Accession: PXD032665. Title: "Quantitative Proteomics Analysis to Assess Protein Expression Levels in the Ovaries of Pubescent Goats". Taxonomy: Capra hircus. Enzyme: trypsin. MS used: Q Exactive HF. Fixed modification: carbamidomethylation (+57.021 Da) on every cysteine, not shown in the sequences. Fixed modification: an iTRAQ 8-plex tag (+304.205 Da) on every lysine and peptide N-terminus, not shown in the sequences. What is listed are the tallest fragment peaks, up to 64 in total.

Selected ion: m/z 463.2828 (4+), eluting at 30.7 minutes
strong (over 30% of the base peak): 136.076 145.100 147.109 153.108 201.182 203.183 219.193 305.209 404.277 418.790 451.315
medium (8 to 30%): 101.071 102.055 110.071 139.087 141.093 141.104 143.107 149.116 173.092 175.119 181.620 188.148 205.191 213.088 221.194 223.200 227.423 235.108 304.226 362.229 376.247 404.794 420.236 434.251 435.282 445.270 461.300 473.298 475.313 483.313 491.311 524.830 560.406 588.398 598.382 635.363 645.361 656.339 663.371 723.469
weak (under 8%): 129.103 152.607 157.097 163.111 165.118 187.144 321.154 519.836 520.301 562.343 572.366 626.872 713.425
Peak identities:
* 451.315 = y1
* 598.382 = y2
* 404.277 = b1
* 418.790 = b2++
* 483.313 = b3++
* 626.872 = b6++
* 434.251 = y5-H2O++
* 524.830 = b4-H2O++
* 102.055 = imm(E)
* 305.209 = whole tag
Top hit: VKETADFK
How sure: 99%
Other contenders: none in contention
Modifications: only the fixed ones
Calculated monoisotopic mass: 1849.1077 Da
Intensity explained: 24%
Bonds covered: 5 of 7
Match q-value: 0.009
Protein's organism: Capra hircus
Observed mass: 1849.102 Da
Residues whose order the peaks leave open: T4-D6